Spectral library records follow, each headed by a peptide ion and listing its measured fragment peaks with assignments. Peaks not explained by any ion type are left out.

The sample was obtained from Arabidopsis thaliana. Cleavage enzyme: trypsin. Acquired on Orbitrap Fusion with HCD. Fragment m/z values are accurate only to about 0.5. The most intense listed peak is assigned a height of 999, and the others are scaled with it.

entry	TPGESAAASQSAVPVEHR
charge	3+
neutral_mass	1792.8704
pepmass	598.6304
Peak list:
312.2 → 118 (y2), 319.2 → 251 (y5^2), 441.5 → 102 (y3), 485.5 → 392 (b11-H2O^2), 494.5 → 159 (b11^2), 540.3 → 88 (y4)
614.4 → 121 (b7), 615.6 → 41 (b7 iso1), 637.5 → 999 (y5), 638.6 → 510 (y5 iso1), 667.4 → 81 (b8-H2O), 668.3 → 31 (b8-H2O iso1)
685.4 → 125 (b8), 686.4 → 68 (b8 iso1), 736.6 → 158 (y6), 737.6 → 85 (y6 iso1), 754.5 → 65 (b9-H2O), 755.3 → 35 (b9-H2O iso1)
807.7 → 91 (y7), 808.6 → 41 (y7 iso1), 894.7 → 125 (y8), 895.7 → 76 (y8 iso1), 900.6 → 41 (b10), 1022.7 → 42 (y9)
1058.7 → 44 (b12)
Probability: 0.99

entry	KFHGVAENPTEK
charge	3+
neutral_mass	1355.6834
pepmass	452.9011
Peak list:
238.0 → 346 (y4^2), 276.3 → 150 (y2 or b2), 413.3 → 165 (b3), 456.3 → 199 (y4-H2O), 470.4 → 247 (b4), 474.3 → 999 (y4)
475.4 → 380 (y4 iso1), 569.5 → 161 (b5), 588.5 → 637 (y5), 717.5 → 218 (y6), 769.5 → 146 (b7), 788.6 → 274 (y7)
789.6 → 173 (y7 iso1)
Probability: 0.99

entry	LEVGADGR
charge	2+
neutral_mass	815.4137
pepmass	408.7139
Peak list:
214.2 → 37 (y2-H2O), 215.1 → 869 (a2), 232.2 → 665 (y2), 243.2 → 514 (b2), 347.2 → 83 (y3), 401.2 → 38 (y4-NH3)
418.4 → 95 (y4), 458.3 → 78 (y5-NH3), 475.3 → 637 (y5), 556.4 → 27 (y6-H2O), 574.4 → 999 (y6), 575.3 → 286 (y6 iso1)
703.6 → 299 (y7), 704.5 → 98 (y7 iso1)
Probability: 0.99

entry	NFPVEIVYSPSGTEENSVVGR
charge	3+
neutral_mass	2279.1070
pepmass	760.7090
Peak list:
232.2 → 416 (y2), 234.1 → 866 (a2), 262.1 → 198 (b2), 331.3 → 304 (y3 or a3), 359.2 → 175 (b3), 430.4 → 187 (y4)
517.4 → 248 (y5), 570.4 → 155 (b5-NH3), 587.4 → 232 (b5), 616.7 → 999 (y12^2), 631.4 → 474 (y6), 632.5 → 190 (y6 iso1)
660.0 → 258 (y13^2), 700.5 → 270 (b6), 799.6 → 287 (b7), 800.7 → 149 (b7 iso1), 889.6 → 427 (y8), 890.6 → 225 (y8 iso1)
961.7 → 196 (y18^2), 962.7 → 224 (b8), 990.6 → 201 (y9), 1047.7 → 388 (y10), 1048.7 → 326 (y10 iso1), 1134.7 → 399 (y11)
1135.7 → 231 (y11 iso1), 1231.8 → 698 (y12), 1232.8 → 442 (y12 iso1), 1318.9 → 217 (y13), 1319.9 → 126 (y13 iso1)
Probability: 0.99